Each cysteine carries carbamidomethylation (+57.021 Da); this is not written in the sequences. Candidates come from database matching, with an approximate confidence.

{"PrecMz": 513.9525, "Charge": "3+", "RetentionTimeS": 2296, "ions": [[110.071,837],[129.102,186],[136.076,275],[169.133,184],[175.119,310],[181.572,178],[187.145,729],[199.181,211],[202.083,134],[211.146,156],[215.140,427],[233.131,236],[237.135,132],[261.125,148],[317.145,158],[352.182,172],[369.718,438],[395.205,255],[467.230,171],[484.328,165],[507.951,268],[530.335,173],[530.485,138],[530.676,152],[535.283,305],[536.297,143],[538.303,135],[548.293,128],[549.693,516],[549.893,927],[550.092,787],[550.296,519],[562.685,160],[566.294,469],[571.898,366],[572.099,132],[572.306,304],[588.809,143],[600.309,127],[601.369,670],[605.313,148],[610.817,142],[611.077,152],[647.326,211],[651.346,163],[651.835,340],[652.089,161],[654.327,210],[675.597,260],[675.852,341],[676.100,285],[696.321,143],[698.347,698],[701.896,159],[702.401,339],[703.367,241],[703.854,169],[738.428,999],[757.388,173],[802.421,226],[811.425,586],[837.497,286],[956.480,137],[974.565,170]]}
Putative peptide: HSELVHVHAELLR
Match probability: 99%
Elemental formula: C68H110N22O19
Precursor mass error: +2.5 ppm
Matched intensity: 29%
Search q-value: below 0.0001
Protein match: Huntingtin-interacting protein 1-related protein (HIP1R, O75146)
Assigned peaks: Imm-H 110.071, y1 175.119, b6(2+) 352.182, y6(2+) 369.718, b4 467.230, prec-18(3+) 507.951, y4 530.335, a5 538.303, b5 566.294, y5 601.369, y12(2+) 701.896, y6 738.428, b7 802.421, y7 837.497, y8 974.565

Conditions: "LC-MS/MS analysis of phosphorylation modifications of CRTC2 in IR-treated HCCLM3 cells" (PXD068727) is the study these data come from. Biological source: Homo sapiens. Sample details: strain: HCCLM3; material: cells; treatment: ionizing irradiation; extract: CRTC2 pull-down, tryptic digest. Enzyme: trypsin. Acquired on Orbitrap Eclipse with HCD.